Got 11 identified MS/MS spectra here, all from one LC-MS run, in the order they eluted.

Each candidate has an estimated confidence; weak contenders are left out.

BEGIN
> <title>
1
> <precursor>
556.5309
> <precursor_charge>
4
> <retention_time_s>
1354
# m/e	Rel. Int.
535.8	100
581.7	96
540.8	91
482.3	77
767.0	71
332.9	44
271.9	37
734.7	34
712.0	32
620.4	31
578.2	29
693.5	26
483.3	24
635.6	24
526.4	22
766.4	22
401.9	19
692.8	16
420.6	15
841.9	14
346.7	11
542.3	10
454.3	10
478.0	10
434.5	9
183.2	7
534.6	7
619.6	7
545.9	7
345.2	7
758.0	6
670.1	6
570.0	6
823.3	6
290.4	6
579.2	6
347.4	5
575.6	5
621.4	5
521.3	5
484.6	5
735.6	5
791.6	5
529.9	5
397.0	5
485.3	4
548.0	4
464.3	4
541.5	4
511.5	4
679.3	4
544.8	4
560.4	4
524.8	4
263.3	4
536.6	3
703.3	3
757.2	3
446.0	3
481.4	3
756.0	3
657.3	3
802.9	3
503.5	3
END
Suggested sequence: [TMT6plex]-DHPLM[Oxidation]DDSVTPIDNRPR
Match confidence: firm
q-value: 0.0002; Protein's organism: Homo sapiens; Order not shown by the fragments: P3-L4, S8-T10, P11-I12, N14-R17
What each peak is:
ion	m/z
y4^2 or y2	271.9
b1	345.2
b4^2	346.7
b5^2	420.6
y7^2	434.5
a2	454.3
b2-H2O	464.3
b6^2	478.0
b2	482.3
b2 M+1	483.3
y4	542.3
y10^2	578.2
y15^3	581.7
y11^2	635.6
y5	657.3
y12^2	692.8
y13^2	766.4
b13^2	841.9

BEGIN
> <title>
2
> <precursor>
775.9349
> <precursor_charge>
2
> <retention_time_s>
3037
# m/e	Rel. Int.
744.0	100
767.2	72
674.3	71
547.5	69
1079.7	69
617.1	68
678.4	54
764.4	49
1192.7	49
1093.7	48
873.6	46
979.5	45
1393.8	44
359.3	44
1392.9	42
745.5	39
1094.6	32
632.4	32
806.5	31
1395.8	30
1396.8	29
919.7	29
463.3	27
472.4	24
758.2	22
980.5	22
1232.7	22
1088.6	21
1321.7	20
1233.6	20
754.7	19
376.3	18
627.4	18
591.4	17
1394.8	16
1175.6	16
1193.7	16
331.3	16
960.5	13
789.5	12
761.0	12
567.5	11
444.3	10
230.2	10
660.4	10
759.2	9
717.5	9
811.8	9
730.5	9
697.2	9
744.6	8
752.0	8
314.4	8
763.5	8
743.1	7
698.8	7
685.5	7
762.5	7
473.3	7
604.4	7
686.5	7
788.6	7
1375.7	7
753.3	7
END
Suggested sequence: [TMT6plex]-EIC[Carbamidomethyl]LQSQSK[TMT6plex]
Match confidence: firm
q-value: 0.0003; Protein's organism: Homo sapiens; Order not shown by the fragments: none
What each peak is:
ion	m/z
a1	331.3
b1	359.3
y1	376.3
a2	444.3
y2	463.3
b2	472.4
b2 M+1	473.3
y3	591.4
a3	604.4
b3	632.4
y4-H2O	660.4
y4	678.4
b4	745.5
prec-H2O^2	767.2
y5-H2O	788.6
y5-NH3	789.5
y5	806.5
b5	873.6
y6	919.7
b6	960.5
y7	1079.7
b7	1088.6
b8	1175.6
y8	1192.7
y8 M+1	1193.7

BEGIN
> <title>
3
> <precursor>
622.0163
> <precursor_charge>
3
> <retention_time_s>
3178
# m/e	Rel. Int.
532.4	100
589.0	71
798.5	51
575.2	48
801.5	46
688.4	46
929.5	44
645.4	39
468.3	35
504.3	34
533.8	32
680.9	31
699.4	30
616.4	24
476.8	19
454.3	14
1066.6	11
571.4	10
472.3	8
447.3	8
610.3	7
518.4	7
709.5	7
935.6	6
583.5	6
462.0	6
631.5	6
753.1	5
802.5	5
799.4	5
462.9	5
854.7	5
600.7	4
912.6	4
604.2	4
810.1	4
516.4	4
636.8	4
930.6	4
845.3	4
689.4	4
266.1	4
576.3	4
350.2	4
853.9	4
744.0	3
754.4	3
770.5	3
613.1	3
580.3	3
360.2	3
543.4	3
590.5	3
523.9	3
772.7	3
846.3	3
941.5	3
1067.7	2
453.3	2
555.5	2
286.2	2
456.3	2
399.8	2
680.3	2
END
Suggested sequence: [TMT6plex]-GGAGVQVHQLLAGSGGAR
Match confidence: firm
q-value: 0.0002; Protein's organism: Homo sapiens; Order not shown by the fragments: G1-G4, A17-R18
What each peak is:
ion	m/z
y4	360.2
y5	447.3
b4-H2O	454.3
b8^2	468.3
b4	472.3
y6	504.3
b9^2	532.4
y11^2	533.8
b5	571.4
y7	575.2
y7 M+1	576.3
y12^2	583.5
b10^2	589.0
prec-H2O^3	616.4
b11^2	645.4
b12^2	680.9
y8	688.4
y8 M+1	689.4
b6	699.4
b13^2	709.5
b7	798.5
b7 M+1	799.4
y9	801.5
y9 M+1	802.5
b16^2	810.1
y10	929.5
y10 M+1	930.6
b8	935.6
y11	1066.6
y11 M+1	1067.7

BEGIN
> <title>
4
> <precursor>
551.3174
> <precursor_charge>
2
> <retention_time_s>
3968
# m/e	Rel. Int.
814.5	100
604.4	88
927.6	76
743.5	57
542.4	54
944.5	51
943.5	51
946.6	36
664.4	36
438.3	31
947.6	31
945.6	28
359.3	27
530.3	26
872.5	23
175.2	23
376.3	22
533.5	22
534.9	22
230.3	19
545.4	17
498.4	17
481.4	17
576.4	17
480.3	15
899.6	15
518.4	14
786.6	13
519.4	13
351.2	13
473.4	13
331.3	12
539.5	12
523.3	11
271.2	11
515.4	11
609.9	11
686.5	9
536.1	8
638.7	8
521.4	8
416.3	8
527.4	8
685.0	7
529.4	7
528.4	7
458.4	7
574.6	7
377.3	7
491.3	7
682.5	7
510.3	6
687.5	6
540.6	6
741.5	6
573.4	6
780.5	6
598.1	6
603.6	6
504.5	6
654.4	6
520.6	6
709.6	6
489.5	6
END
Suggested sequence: [TMT6plex]-EGGMPLLR
Match confidence: firm
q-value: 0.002; Protein's organism: Homo sapiens; Order not shown by the fragments: P5-L6
What each peak is:
ion	m/z
y1	175.2
y2-NH3	271.2
a1	331.3
b1	359.3
b2	416.3
b3	473.4
y4-NH3	481.4
y4	498.4
prec-H2O^2	542.4
a4	576.4
b4	604.4
y6	686.5
y7	743.5
b6	814.5
a7	899.6
b7	927.6

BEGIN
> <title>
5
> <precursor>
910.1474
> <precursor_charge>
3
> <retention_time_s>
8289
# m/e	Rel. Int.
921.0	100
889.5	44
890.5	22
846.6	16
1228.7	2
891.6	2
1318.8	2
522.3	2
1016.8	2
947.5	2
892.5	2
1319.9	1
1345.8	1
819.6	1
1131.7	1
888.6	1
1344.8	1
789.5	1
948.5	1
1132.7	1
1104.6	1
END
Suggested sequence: [TMT6plex]-TQWEDPRLENVAITGPAVPYSR
Match confidence: good
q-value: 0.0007; Protein's organism: Homo sapiens; Order not shown by the fragments: T1-D5, P6-E9, N10-V11, A12-T14, P16-V18, P19-R22
What each peak is:
ion	m/z
y4	522.3
y7	789.5
y8	846.6
b5	889.5
b5 M+1	890.5
y11	1131.7
y11 M+1	1132.7
y13	1344.8

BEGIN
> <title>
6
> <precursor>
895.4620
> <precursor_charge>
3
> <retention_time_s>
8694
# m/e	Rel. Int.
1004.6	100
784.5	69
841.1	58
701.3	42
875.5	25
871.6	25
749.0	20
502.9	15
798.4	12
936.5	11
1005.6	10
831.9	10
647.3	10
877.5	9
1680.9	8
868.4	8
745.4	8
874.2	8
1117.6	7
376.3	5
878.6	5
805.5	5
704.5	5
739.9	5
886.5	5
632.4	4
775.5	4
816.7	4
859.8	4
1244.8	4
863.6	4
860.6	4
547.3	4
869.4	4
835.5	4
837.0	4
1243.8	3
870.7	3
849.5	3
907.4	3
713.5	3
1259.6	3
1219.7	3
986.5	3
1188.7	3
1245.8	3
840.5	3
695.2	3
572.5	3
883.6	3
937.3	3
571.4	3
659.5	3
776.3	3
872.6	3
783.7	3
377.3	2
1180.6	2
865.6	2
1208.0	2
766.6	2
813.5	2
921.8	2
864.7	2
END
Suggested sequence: [TMT6plex]-VSSSSGTTPFSSAAALPPGSYASLGR
Match confidence: good
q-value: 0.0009; Protein's organism: Homo sapiens; Order not shown by the fragments: V1-T7, P9-F10, S11-A13, P18-R26
What each peak is:
ion	m/z
y10^2	502.9
b13-H2O^2	704.5
b13^2	713.5
b14^2	749.0
b15-H2O^2	775.5
b15^2	784.5
b16-H2O^2	831.9
b7	835.5
b16^2	841.1
y9	907.4
b8	936.5
y10-H2O	986.5
y10 or y21^2	1004.6
y11	1117.6
b10	1180.6
y12	1188.7
y13	1259.6
b16	1680.9

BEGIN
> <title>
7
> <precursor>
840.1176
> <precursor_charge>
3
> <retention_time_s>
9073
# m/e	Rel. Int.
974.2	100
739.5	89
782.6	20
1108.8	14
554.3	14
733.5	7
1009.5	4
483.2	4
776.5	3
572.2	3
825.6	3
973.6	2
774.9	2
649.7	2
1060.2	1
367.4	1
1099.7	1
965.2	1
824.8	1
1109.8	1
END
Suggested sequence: [Acetyl]-MEPTAPSLTEEDLTEVK[TMT6plex]K[TMT6plex]
Match confidence: good
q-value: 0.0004; Protein's organism: Homo sapiens; Order not shown by the fragments: P3-T4, P6-L8, T9-V16
What each peak is:
ion	m/z
b4-H2O	483.2
b5-H2O	554.3
b5	572.2
y2	733.5
y16^3	739.5
y17^3	782.6
y10^2	825.6
y13^2	974.2
y14^2	1009.5
y16^2	1108.8

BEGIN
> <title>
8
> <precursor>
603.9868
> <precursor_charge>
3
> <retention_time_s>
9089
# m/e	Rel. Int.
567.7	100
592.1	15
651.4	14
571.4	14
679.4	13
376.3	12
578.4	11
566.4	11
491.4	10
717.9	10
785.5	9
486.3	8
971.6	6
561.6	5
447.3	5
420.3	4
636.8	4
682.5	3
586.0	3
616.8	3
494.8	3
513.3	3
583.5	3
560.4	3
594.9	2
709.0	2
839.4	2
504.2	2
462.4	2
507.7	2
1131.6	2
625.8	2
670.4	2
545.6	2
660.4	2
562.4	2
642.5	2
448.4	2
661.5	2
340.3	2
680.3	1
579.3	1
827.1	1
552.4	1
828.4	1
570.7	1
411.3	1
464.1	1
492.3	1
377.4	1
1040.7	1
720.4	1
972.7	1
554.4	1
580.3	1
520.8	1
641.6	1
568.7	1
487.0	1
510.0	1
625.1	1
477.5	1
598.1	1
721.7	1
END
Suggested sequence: [TMT6plex]-ILDVDWC[Carbamidomethyl]TSDK[TMT6plex]
Match confidence: firm
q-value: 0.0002; Protein's organism: Homo sapiens; Order not shown by the fragments: I1-D3, V4-D5
What each peak is:
ion	m/z
y1	376.3
y1 M+1	377.4
y5^2	420.3
b6^2	486.3
y2	491.4
y2 M+1	492.3
y6-H2O^2	504.2
y6^2	513.3
y3-H2O	560.4
b7^2	566.4
b3	571.4
y3	578.4
y3 M+1	579.3
b8^2	616.8
b9-H2O^2	651.4
y4	679.4
y4 M+1	680.3
b10-H2O^2	709.0
b10^2	717.9
b5	785.5
y5	839.4
b6	971.6
b6 M+1	972.7
b7	1131.6

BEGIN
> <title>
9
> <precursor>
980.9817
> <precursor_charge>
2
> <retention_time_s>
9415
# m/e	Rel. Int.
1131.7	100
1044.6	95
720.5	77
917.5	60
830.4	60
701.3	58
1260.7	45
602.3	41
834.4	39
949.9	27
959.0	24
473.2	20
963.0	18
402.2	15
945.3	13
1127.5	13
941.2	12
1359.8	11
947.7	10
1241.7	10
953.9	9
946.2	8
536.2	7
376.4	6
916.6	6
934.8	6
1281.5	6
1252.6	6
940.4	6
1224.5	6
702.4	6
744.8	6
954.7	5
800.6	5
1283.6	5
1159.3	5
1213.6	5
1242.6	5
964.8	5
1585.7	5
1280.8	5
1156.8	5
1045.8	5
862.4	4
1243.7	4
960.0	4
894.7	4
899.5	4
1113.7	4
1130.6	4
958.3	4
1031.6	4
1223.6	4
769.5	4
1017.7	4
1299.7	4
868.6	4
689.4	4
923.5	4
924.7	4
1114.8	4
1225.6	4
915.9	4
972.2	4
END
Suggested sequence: [Acetyl]-MEVAEVESPLNPSC[Carbamidomethyl]K[TMT6plex]
Match confidence: firm
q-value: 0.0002; Protein's organism: Homo sapiens; Order not shown by the fragments: E2-V3, P12-C14
What each peak is:
ion	m/z
y1	376.4
b3	402.2
b4	473.2
b5	602.3
b6	701.3
y4	720.5
b7	830.4
y5	834.4
y14^2	894.7
b8-H2O	899.5
b8	917.5
y6	947.7
prec-H2O^2	972.2
y7	1044.6
y7 M+1	1045.8
y8-H2O	1113.7
y8-H2O M+1	1114.8
b10	1127.5
y8	1131.7
a11	1213.6
b11-H2O	1223.6
b11	1241.7
y9	1260.7
y10	1359.8
b14	1585.7

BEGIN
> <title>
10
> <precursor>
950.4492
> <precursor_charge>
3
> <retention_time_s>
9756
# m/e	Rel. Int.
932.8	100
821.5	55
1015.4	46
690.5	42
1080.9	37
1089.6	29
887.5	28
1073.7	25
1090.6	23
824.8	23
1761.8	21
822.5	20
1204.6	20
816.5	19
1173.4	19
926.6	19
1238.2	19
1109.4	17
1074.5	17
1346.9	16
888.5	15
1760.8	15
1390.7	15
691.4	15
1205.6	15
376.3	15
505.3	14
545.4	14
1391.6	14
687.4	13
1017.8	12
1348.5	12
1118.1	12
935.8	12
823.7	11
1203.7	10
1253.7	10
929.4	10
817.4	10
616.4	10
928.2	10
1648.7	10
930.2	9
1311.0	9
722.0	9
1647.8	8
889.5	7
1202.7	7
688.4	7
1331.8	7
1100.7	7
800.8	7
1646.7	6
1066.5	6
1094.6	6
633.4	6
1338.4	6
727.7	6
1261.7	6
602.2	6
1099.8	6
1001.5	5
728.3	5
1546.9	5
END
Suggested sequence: [TMT6plex]-DAAEAEAWMGEQELHMMGQEK[TMT6plex]
Match confidence: firm
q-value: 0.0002; Protein's organism: Homo sapiens; Order not shown by the fragments: D1-E4, H15-M16
What each peak is:
ion	m/z
y1	376.3
y2	505.3
y7^2	545.4
b4	616.4
y3	633.4
b5	687.4
b5 M+1	688.4
y4	690.5
y4 M+1	691.4
b6	816.5
b6 M+1	817.4
y5	821.5
y5 M+1	822.5
b13^2	824.8
b7	887.5
b7 M+1	888.5
b16^2	1015.4
y15^2	1017.8
b8	1073.7
b8 M+1	1074.5
b17^2	1080.9
y7	1089.6
y7 M+1	1090.6
y8	1202.7
b9	1204.6
b9 M+1	1205.6
b10	1261.7
y9	1331.8
b11	1390.7
b11 M+1	1391.6
b13	1647.8
b13 M+1	1648.7
b14	1760.8

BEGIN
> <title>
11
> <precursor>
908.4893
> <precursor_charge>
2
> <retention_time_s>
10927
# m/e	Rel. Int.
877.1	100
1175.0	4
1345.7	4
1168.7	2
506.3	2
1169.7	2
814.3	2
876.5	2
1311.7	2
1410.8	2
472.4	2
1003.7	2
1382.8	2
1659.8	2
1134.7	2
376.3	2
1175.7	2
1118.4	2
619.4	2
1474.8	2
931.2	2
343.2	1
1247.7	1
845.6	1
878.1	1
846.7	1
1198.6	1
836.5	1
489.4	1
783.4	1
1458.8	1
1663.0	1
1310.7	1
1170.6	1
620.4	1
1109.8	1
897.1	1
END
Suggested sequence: [TMT6plex]-LYIM[Oxidation]TLGC[Carbamidomethyl]LAPYR
Match confidence: good
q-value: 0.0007; Protein's organism: Homo sapiens; Order not shown by the fragments: L1-R13
What each peak is: no ion series assigned

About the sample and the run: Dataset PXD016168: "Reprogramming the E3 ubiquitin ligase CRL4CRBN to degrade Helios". Biological source: Homo sapiens. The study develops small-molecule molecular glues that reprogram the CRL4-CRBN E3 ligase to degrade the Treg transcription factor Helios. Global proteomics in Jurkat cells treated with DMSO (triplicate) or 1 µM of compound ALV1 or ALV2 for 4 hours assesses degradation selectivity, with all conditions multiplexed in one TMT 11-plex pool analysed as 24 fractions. The sample: run type: fraction series; strain: Jurkat; material: cells; health: T-cell acute lymphoblastic leukemia cell line; time: 4 hours; tmt channels: vehicle (DMSO) x3, ALV1 1 µM, ALV2 1 µM; fraction: 22. Proteins were proteolysed with trypsin. MS2 spectra: CID, acquired on Orbitrap Fusion Lumos. Fragment masses are of low resolution, good to about 0.5 m/z.